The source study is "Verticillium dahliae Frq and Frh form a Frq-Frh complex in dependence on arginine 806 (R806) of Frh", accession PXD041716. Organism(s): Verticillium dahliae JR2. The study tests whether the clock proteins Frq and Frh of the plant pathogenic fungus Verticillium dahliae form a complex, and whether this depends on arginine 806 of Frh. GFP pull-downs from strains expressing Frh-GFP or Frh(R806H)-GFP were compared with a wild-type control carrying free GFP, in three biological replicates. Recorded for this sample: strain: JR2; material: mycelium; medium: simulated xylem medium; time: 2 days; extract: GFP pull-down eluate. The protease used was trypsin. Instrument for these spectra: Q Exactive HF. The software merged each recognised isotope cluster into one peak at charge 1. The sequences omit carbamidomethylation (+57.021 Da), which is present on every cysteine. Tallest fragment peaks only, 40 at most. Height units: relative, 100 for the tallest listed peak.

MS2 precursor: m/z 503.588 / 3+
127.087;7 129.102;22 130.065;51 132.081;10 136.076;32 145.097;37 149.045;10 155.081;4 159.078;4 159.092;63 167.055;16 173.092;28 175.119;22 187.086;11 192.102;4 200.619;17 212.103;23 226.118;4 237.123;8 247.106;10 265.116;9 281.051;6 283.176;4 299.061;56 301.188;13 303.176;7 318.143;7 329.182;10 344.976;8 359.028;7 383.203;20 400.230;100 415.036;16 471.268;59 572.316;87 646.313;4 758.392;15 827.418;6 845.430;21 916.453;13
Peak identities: 175.119 [y1 +R], 303.176 [y2 +Q], 400.230 [y3 +P], 200.619 [y3(2+)], 471.268 [y4 +A], 572.316 [y5 +T], 758.392 [y6 +W], 845.430 [y7 +S], 173.092 [b2 +AT], 329.182 [b4 +GV], 383.203 [y3-NH3], 827.418 [y7-H2O], 155.081 [b2-H2O], 212.103 [b3-H2O], 145.097 [a2], 301.188 [a4], 159.078 [int. TG], 226.118 [int. PQ], 237.123 [int. YT-CO], 247.106 [int. YT-H2O], 265.116 [int. YT], 136.076 [Y immonium], 159.092 [W immonium]
Sequence: ATGVYTASWTAPQR (99%)
Modifications: none; Calculated mass: 1507.7419 Da; Measured neutral mass: 1507.742 Da